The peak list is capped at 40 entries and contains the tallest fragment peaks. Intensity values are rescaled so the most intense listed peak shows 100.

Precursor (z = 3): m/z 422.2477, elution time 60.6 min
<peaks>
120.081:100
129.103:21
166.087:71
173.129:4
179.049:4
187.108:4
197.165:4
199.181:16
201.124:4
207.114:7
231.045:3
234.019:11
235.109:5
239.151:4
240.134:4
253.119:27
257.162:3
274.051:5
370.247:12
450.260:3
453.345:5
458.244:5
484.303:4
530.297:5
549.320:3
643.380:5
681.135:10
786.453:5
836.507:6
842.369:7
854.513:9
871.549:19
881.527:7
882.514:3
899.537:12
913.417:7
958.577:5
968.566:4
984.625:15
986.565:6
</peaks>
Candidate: KQIKNSSLLSF 99%
Modified residues: none
Molecular formula: C57H97N15O17
Calculated monoisotopic mass: 1263.7187 Da
Intensity explained: 57%
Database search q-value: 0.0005
Protein match: Uncharacterized protein KIAA1143 (KIAA1143, Q96AT1)
Taxon: Homo sapiens
Peak labels: 120.08 is imm F | 166.09 is y1 | 173.13 is int(SL-CO) | 201.12 is int(SL) | 235.11 is y2-H2O | 239.15 is b2-H2O | 240.13 is b2-NH3 | 253.12 is y2 | 257.16 is b2 | 370.25 is b3 | 786.45 is b7 | 881.53 is b8-H2O | 882.51 is b8-NH3 | 899.54 is b8

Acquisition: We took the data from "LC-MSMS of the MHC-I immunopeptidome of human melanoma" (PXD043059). Derived from Homo sapiens. Conditions of this sample: extract: MHC class I immunoprecipitated peptides. The peptides were not produced by a protease digestion step. The experiment used orbitrap as its mass spectrometer.